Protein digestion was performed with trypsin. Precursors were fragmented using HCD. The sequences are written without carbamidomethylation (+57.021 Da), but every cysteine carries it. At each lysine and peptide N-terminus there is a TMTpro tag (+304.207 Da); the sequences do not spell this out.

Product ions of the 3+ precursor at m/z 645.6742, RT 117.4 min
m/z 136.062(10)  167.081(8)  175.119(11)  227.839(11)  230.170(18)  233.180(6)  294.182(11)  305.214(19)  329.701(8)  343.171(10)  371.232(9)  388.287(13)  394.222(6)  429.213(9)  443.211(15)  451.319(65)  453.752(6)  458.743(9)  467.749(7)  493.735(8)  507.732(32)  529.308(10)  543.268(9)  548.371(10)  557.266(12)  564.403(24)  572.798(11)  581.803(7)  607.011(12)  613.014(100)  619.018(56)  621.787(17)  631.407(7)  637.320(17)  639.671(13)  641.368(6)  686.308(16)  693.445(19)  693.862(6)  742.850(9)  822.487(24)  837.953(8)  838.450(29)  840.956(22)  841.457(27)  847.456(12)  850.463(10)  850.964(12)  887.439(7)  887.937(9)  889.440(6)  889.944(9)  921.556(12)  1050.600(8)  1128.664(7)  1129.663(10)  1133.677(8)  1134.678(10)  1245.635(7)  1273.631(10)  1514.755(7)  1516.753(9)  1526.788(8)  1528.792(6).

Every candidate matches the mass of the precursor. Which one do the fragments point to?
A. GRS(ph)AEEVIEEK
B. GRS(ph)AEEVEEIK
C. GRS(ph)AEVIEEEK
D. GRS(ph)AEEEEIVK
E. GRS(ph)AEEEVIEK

Candidate B, GRS(ph)AEEVEEIK.

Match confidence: 0.99
Fragment matches: 294.182 is b3-H3PO4++, 305.214 is intact tag, 329.701 is b4-H3PO4++, 343.171 is b3++, 394.222 is b5-H3PO4++, 443.211 is b5++, 451.319 is y1+, 458.743 is b6-H3PO4++, 507.732 is b6++, 557.266 is b7++, 564.403 is y2+, 572.798 is b8-H3PO4++, 613.014 is p-H3PO4+++, 621.787 is b8++, 637.320 is b9-H3PO4++, 639.671 is p-H2O+++, 686.308 is b9++, 693.445 is y3+, 693.862 is b10-H3PO4++, 742.850 is b10++, 822.487 is y4+, 921.556 is y5+, 1050.600 is y6+, 1273.631 is b9-H3PO4+